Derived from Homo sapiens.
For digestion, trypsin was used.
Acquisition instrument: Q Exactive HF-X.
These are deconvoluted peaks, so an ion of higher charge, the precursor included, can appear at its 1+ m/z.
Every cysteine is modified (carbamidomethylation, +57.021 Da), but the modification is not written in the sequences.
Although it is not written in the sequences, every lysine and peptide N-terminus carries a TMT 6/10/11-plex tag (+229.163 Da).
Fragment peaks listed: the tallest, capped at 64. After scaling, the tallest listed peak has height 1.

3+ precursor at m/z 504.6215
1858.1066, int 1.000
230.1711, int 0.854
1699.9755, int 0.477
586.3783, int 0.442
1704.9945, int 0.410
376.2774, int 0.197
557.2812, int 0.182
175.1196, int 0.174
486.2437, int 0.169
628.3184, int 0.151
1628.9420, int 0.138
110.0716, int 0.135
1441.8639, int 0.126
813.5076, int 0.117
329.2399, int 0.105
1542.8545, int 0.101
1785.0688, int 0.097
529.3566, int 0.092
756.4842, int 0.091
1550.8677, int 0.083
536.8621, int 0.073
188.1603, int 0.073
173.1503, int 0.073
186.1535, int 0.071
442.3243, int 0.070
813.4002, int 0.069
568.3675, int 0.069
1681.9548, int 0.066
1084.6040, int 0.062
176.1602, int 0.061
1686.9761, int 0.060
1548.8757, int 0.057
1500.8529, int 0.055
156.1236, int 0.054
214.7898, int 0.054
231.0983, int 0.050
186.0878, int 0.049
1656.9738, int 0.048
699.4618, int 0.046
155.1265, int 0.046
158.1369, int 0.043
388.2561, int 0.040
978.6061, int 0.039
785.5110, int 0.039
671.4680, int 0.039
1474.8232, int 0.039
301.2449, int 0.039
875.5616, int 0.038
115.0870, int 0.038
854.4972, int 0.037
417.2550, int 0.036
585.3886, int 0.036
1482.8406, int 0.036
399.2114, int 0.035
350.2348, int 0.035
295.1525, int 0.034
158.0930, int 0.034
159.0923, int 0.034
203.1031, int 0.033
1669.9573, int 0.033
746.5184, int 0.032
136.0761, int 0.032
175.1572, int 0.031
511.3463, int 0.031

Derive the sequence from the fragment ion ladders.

Precursor m/z = 504.6215, charge = 3+, neutral mass = 1510.843 Da.

Stepping through the y ions from the C-terminus, beginning from water plus a proton (19.018):
y1 175.1196: +156.1018 = R
y3 399.2114: +224.0918 = tentatively H + S, order unknown
y4 486.2437: +87.0323 = S
y5 557.2812: +71.0375 = A
y6 628.3184: +71.0372 = A
y? 813.4002: +185.0818 = tentatively A + N, or G + Q, order unknown
From the final y ion to the full peptide (MH+): 698.45 = a gap, not read here

b ions read from the N-terminal end; the starting point is a proton (1.007):
b1 329.2399: +328.2326 = V with the terminal +229.16
b2 442.3243: +113.0844 = L/I
b3 529.3566: +87.0323 = S
b4 586.3783: +57.0217 = G
b5 699.4618: +113.0835 = L/I
b6 756.4842: +57.0224 = G
b7 813.5076: +57.0234 = G

b 813.5076 plus y 628.3184 differs from the neutral mass plus two protons by 71.03 = A

Combined: VLSGLGGAAAS<gap 224.0918>R. These steps give only the mass of each gap. I and L are not distinguished.

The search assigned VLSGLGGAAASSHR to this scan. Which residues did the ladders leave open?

Gap 224.0918 -> SH (224.091)
Peptide mass: 1510.842 Da (calculated).

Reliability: 99%
Peak labels: y1 at 175.1196, y3 at 399.2114, y4 at 486.2437, y5 at 557.2812, y6 at 628.3184, y9 at 813.4002, b1 at 329.2399, b2 at 442.3243, b3 at 529.3566, b4 at 586.3783, b5 at 699.4618, b6 at 756.4842, b7 at 813.5076, y1-NH3 at 158.0930, y2-NH3 at 295.1525, b3-H2O at 511.3463, b4-H2O at 568.3675, a1 at 301.2449, a5 at 671.4680, a7 at 785.5110, internal GGA at 186.0878, imm H at 110.0716, tag ion at 230.1711